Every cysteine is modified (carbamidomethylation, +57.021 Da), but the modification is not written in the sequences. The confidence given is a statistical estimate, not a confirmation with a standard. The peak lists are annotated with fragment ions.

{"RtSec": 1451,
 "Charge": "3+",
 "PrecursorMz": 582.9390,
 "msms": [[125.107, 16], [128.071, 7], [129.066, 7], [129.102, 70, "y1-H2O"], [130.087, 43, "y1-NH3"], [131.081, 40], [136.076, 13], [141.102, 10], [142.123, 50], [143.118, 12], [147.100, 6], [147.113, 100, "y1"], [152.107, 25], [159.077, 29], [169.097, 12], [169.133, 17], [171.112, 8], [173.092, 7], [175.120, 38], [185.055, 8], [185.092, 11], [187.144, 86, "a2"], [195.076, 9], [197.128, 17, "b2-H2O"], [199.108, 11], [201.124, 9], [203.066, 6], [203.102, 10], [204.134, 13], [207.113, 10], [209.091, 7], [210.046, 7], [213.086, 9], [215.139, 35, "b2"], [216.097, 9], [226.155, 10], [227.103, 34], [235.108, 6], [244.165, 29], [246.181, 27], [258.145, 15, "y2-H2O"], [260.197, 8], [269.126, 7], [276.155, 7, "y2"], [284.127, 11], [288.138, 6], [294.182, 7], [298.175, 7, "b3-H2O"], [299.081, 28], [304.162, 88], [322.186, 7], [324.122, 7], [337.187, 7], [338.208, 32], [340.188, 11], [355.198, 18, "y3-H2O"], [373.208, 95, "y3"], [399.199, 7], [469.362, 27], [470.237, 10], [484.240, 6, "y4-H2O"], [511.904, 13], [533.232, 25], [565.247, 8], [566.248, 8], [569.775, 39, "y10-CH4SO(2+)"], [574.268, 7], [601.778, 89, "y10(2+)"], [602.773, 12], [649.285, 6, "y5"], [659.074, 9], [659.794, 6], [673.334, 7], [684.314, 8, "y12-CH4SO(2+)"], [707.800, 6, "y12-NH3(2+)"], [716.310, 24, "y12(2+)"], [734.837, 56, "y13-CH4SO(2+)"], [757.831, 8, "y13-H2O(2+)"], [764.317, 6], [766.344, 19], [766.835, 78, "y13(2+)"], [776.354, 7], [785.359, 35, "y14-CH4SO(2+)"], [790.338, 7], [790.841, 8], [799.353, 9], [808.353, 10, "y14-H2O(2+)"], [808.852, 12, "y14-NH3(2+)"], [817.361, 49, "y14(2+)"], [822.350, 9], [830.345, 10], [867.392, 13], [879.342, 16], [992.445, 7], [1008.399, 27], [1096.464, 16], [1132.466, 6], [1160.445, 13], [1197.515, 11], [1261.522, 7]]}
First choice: LTTNDGPRNEM(ox)EPEK [secure, 99%]
Chemical formula: C70H115N21O29S | Precursor mass error: +3.5 ppm | Backbone bonds with an ion: 8 of 14 | Neutral mass: 1745.795 Da

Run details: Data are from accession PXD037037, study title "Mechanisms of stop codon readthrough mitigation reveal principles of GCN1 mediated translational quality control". Organisms in this study: Caenorhabditis elegans and Homo sapiens. The protein sample was treated with trypsin for digestion. Fragmentation by HCD; spectra measured on Q Exactive HF.